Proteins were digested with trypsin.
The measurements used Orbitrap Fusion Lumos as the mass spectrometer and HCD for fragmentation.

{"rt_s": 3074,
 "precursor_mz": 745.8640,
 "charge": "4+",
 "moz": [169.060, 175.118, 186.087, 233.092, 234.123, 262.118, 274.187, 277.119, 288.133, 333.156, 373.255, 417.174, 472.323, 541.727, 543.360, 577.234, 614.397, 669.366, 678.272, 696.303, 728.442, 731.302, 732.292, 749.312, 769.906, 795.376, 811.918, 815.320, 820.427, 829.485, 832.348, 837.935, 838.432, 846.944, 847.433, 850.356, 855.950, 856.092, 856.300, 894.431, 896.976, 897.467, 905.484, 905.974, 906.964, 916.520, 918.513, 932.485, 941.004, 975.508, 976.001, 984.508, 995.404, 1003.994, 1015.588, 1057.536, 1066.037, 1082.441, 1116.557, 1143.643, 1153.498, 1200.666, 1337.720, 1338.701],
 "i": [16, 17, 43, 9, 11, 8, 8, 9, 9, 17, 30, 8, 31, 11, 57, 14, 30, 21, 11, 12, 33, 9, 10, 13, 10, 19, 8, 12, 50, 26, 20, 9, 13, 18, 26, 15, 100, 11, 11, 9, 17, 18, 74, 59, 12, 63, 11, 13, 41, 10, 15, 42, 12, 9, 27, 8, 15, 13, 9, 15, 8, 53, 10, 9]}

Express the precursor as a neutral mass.
2979.427 Da, from (m/z − 1.00728) × 4.

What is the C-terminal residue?
The residue is arginine (R).

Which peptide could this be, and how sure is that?
  ANFEDTATYSAVATNSHGQVSTNAAVVVR (prob. 99%)

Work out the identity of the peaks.
175.118 y1 +R; 274.187 y2 +V; 373.255 y3 +V; 472.323 y4 +V; 543.360 y5 +A; 614.397 y6 +A; 728.442 y7 +N; 829.485 y8 +T; 916.520 y9 +S; 1015.588 y10 +V; 1143.643 y11 +Q; 1200.666 y12 +G; 1337.720 y13 +H; 669.366 y13++; 769.906 y15++ +NS; 820.427 y16++ +T; 855.950 y17++ +A; 905.484 y18++ +V; 941.004 y19++ +A; 984.508 y20++ +S; 1066.037 y21++ +Y; 1116.557 y22++ +T; 186.087 b2 +AN; 333.156 b3 +F; 678.272 b6 +EDT; 749.312 b7 +A; 850.356 b8 +T; 811.918 y16-NH3++; 846.944 y17-H2O++; 847.433 y17-NH3++; 896.976 y18-NH3++; 932.485 y19-NH3++; 975.508 y20-H2O++; 976.001 y20-NH3++; 1057.536 y21-NH3++; 169.060 b2-NH3; 731.302 b7-H2O; 732.292 b7-NH3; 832.348 b8-H2O; 995.404 b9-H2O; 1082.441 b10-H2O; 234.123 int. NF-CO; 262.118 int. NF; 277.119 int. FE

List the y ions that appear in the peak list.
y1, y2, y3, y4, y5, y6, y7, y8, y9, y10, y11, y12, y13, y15, y16, y17, y18, y19, y20, y21 and y22.

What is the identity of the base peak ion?
The peak at m/z 855.950 comes from y17++, that is, the last 17 residues (ATNSHGQVSTNAAVVVR), charge 2+.

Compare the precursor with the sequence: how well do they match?
From the calculated m/z, 745.8653, an error of -1.8 ppm follows.

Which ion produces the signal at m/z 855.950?
Ion: y17++. m/z: 855.950. Corresponds to the last 17 residues (ATNSHGQVSTNAAVVVR), charge 2+.